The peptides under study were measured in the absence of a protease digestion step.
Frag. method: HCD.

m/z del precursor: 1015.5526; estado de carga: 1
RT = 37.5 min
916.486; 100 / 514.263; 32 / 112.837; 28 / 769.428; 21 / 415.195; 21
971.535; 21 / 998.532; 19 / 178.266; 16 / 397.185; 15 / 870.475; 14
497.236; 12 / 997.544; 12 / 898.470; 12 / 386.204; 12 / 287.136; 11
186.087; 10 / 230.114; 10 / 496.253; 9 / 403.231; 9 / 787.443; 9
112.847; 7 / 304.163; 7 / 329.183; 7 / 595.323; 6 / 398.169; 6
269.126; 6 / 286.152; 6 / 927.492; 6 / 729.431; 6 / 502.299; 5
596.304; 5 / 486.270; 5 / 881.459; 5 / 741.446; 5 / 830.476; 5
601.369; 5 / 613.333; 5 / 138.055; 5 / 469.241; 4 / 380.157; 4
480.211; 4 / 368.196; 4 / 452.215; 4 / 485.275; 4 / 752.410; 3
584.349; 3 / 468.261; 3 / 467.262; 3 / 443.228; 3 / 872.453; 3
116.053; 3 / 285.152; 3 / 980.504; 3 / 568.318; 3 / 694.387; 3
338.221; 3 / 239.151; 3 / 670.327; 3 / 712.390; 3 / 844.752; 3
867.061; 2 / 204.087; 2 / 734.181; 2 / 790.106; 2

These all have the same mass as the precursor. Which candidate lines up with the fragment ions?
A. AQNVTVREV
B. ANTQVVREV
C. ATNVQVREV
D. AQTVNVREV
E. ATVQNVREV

Chosen: B (ANTQVVREV).

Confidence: confident
Peak identities: b2+ = 186.087 | int. TQ = 230.114 | int. RE = 286.152 | b3+ = 287.136 | int. TQV = 329.183 | b4-H2O+ = 397.185 | b4-NH3+ = 398.169 | y3+ = 403.231 | b4+ = 415.195 | int. NTQV = 443.228 | y4-NH3+ = 485.275 | a5+ = 486.270 | b5-H2O+ = 496.253 | b5-NH3+ = 497.236 | y4+ = 502.299 | b5+ = 514.263 | y5-NH3+ = 584.349 | b6-H2O+ = 595.323 | b6-NH3+ = 596.304 | y5+ = 601.369 | b6+ = 613.333 | y6+ = 729.431 | b7-NH3+ = 752.410 | b7+ = 769.428 | y7+ = 830.476 | b8-NH3+ = 881.459 | b8+ = 898.470 | y8-NH3+ = 927.492 | precursor-H2O+ = 997.544 | precursor-NH3+ = 998.532